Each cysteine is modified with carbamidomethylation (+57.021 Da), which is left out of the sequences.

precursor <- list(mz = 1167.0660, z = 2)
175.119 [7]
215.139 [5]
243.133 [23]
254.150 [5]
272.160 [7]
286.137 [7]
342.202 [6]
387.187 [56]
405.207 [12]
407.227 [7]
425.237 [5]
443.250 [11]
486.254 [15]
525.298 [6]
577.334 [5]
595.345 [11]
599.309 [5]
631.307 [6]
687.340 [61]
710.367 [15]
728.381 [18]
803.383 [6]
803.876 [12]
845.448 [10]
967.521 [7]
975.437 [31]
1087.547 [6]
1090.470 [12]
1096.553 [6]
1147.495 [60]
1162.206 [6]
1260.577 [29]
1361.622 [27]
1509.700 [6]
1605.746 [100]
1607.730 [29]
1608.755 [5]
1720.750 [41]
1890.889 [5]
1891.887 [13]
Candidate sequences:
#1 ELVTK[Carbamyl]NPFTLGDSSNPGQTER, probability 0.80
#2 [Carbamyl]-ELVTKNPFTLGDSSNPGQTER, probability 0.05
Protein: Zinc finger protein ZPR1 (ZPR1, O75312)
Position in protein: 363-383
Annotated peaks, assuming the first:
175.119,y1
215.139,a2
243.133,b2
254.150,int TLG-H2O
272.160,int TLG
286.137,int LGD
342.202,b3
387.187,int TLGD
405.207,y3
425.237,b4-H2O
443.250,b4
631.307,int PFTLGD
687.340,y6
803.383,y15²⁺
975.437,y9
1090.470,y10
1147.495,y11
1260.577,y12
1361.622,y13
1605.746,y15
1890.889,y17

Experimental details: In terms of species, the sample is from Homo sapiens. Experimental condition: run type: fraction series; strain: Jurkat; material: cell lysate; extract: ubiquitinated peptides (COFRADIC enrichment); method: Q Exactive. The protein sample was treated with trypsin for digestion. The fragmentation method was HCD.